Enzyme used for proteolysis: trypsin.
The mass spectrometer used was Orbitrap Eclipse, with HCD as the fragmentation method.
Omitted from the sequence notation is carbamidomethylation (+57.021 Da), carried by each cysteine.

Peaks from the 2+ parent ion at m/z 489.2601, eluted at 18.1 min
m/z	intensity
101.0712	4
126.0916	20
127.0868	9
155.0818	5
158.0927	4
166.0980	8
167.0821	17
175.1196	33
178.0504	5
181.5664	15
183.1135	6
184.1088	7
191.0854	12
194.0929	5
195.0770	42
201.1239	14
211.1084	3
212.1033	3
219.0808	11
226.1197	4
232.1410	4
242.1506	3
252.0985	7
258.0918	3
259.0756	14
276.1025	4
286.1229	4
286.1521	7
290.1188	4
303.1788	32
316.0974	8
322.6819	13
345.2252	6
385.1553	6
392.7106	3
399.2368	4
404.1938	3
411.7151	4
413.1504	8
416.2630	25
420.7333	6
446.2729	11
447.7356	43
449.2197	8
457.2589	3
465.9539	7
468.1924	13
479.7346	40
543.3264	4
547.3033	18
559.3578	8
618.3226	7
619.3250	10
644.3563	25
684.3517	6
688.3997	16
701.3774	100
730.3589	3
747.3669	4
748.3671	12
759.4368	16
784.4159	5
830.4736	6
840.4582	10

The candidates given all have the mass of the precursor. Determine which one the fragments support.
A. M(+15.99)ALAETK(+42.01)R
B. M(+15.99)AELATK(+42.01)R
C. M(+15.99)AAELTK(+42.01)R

C, sequence M(+15.99)AAELTK(+42.01)R. Per candidate, the matched b and y ions number 6 for A, 6 for B and 9 for C.

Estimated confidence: 0.99
Assignments:
  175.1196 y1
  126.0916 imm(K(ac)-17)
  759.4368 y6
  688.3997 y5
  191.0854 a2
  446.2729 y3
  219.0808 b2
  559.3578 y4
  830.4736 y7
  345.2252 y2
  155.0818 b2-64
  290.1188 b3
  158.0927 y1-17
  226.1197 b3-64
  457.2589 precursor-64^2
Likely also present: QM(+15.99)GPMIQR (2+), giving b2 276.1025, y2 303.1788, y3 416.2630, y4 547.3033, y5 644.3563, y6 701.3774